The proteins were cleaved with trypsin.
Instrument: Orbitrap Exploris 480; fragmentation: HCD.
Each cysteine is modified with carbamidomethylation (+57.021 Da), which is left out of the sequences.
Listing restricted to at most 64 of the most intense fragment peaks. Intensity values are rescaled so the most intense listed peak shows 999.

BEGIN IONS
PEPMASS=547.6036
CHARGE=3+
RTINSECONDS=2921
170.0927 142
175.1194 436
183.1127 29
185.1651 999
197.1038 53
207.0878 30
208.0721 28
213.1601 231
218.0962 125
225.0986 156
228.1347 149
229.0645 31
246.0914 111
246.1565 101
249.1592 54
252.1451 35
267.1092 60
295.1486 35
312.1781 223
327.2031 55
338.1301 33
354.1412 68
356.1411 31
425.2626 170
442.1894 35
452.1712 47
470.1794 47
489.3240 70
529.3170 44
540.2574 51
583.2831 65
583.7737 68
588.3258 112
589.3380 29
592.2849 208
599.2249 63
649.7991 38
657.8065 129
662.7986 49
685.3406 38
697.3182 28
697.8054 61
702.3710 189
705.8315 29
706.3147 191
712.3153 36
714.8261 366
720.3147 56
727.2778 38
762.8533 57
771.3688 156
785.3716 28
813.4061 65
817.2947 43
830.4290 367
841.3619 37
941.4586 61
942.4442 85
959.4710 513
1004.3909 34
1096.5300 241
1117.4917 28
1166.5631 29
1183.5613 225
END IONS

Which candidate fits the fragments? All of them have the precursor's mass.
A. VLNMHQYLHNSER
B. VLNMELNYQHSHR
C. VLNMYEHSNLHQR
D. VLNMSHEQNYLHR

Candidate D.

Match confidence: 99%
Fragment ions:
m/z 175.1194: y1
m/z 185.1651: a2
m/z 197.1038: int SH-CO
m/z 207.0878: int SH-H2O
m/z 213.1601: b2
m/z 218.0962: int NM-CO
m/z 225.0986: int SH
m/z 228.1347: int LN
m/z 246.0914: int NM
m/z 267.1092: int HE
m/z 295.1486: y2-NH3
m/z 312.1781: y2
m/z 327.2031: b3
m/z 338.1301: int MSH-H2O
m/z 354.1412: int SHE
m/z 356.1411: int MSH
m/z 425.2626: y3
m/z 470.1794: int NMSH
m/z 540.2574: y8-NH3 2+
m/z 583.2831: y9-H2O 2+
m/z 583.7737: y9-NH3 2+
m/z 588.3258: y4
m/z 592.2849: y9 2+
m/z 657.8065: y10 2+
m/z 685.3406: y5-NH3
m/z 702.3710: y5
m/z 706.3147: y11-NH3 2+
m/z 714.8261: y11 2+
m/z 762.8533: y12-NH3 2+
m/z 771.3688: y12 2+
m/z 813.4061: y6-NH3
m/z 830.4290: y6
m/z 941.4586: y7-H2O
m/z 942.4442: y7-NH3
m/z 959.4710: y7
m/z 1096.5300: y8
m/z 1183.5613: y9